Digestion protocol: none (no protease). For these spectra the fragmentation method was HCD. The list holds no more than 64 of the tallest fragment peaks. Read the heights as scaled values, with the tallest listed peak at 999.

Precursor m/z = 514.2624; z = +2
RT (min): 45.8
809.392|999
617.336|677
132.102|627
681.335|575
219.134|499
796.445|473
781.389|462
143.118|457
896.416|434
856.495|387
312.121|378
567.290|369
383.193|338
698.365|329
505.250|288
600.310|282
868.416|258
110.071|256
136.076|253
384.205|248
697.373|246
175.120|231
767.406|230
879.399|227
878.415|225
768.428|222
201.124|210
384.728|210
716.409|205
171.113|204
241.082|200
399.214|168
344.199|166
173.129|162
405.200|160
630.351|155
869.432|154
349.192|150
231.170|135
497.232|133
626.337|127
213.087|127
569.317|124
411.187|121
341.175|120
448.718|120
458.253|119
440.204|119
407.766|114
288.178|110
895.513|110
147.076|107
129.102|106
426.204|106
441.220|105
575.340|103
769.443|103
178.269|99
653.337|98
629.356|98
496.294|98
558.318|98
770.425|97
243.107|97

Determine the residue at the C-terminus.
Leucine or isoleucine, i.e. L/I.

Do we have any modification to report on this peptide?
Yes, namely cyclisation to pyroglutamate on the N-terminus.

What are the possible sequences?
{"[Gln->pyro-Glu]-QEAVRNQSL": "99%"}

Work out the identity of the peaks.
[(809.392, "b7"), (617.336, "y5"), (132.102, "y1"), (681.335, "b6"), (219.134, "y2"), (143.118, "internal AV-CO"), (896.416, "b8"), (312.121, "b3"), (567.290, "b5"), (383.193, "a4"), (505.250, "precursor-H2O++"), (600.310, "y5-NH3"), (879.399, "b8-NH3"), (878.415, "b8-H2O"), (201.124, "y2-H2O"), (716.409, "y6"), (171.113, "internal AV"), (241.082, "b2"), (399.214, "internal RNQ"), (405.200, "b7++"), (213.087, "a2"), (411.187, "b4"), (341.175, "b6++"), (448.718, "b8++"), (440.204, "b8-NH3++"), (769.443, "y7-H2O"), (653.337, "a6"), (770.425, "y7-NH3"), (243.107, "internal NQ")]